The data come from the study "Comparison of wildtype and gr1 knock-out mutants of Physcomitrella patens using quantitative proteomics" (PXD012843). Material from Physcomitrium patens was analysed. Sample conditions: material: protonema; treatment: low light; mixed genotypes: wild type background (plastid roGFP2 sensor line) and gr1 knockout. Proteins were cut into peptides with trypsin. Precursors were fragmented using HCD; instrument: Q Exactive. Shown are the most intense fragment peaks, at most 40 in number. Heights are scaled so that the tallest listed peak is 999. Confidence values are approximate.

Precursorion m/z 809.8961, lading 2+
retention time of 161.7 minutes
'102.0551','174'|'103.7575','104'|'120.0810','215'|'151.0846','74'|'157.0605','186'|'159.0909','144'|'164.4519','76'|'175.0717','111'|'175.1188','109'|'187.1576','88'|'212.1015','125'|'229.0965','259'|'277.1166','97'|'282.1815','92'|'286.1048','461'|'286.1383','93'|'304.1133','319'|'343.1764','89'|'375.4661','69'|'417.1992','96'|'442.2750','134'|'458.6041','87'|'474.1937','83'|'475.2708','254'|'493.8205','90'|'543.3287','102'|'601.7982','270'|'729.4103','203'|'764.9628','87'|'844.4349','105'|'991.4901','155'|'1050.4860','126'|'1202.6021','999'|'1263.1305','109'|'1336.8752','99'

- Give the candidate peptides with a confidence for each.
  SSELPNFDWTGPLR, probability 0.99

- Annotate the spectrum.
  175.1188  y1 +R
442.2750  y4 +GPL
543.3287  y5 +T
729.4103  y6 +W
844.4349  y7 +D
991.4901  y8 +F
1202.6021  y10 +PN
601.7982  y10^2
175.0717  b2 +SS
304.1133  b3 +E
417.1992  b4 +L
157.0605  b2-H2O
286.1048  b3-H2O
212.1015  PN internal
102.0551  imm(E)
120.0810  imm(F)
159.0909  imm(W)

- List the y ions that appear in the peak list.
  y1, y4, y5, y6, y7, y8 and y10.

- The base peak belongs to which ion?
  m/z 1202.6021 is identified as y10, representing the last 10 residues (PNFDWTGPLR), charge 1+.

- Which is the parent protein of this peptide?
  Methionine aminopeptidase (LOC112274504, A9U3S4), residues 94 to 107; it is shared, with other genes numbering 1.

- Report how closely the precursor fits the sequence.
  m/z calculated: 809.8966. Resulting error: -0.7 ppm.